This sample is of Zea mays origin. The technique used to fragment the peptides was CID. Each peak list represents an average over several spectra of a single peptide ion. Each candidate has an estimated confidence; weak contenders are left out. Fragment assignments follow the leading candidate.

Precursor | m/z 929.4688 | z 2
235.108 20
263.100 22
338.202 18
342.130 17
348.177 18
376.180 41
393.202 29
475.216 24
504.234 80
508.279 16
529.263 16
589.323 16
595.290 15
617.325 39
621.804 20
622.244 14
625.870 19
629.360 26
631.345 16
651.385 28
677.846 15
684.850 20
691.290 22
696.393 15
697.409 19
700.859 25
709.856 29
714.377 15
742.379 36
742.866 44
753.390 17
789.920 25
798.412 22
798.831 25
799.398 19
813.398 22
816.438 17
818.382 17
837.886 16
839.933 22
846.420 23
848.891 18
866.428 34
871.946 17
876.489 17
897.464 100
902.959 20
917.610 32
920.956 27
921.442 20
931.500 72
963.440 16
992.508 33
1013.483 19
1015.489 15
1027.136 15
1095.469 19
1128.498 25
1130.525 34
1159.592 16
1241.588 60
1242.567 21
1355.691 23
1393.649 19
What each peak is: 508.279: y4, 866.428: y7 +DKD, 1013.483: y8 +F, 1128.498: y9 +D, 1241.588: y10 +I, 677.846: y11++ +I, 798.412: y13++ +LQ, 871.946: y14++ +F, 263.100: b2 +DF, 376.180: b3 +L, 504.234: b4 +Q, 617.325: b5 +I, 992.508: b8 +IDF, 789.920: y13-NH3++, 235.108: a2, 348.177: a3, 589.323: a5, 897.464: precursor-CH4SO++, 920.956: precursor-NH3++, 921.442: precursor-NH3++ M+1
ID: DFLQIIDFDKDTIM[Oxidation]K
Confidence in the match: 0.99
Calculated monoisotopic mass: 1856.9230 Da | Share of listed intensity explained: 40% | Cleavages seen: 9 of 14 | Order taken from the database: D9-D11, T12-K15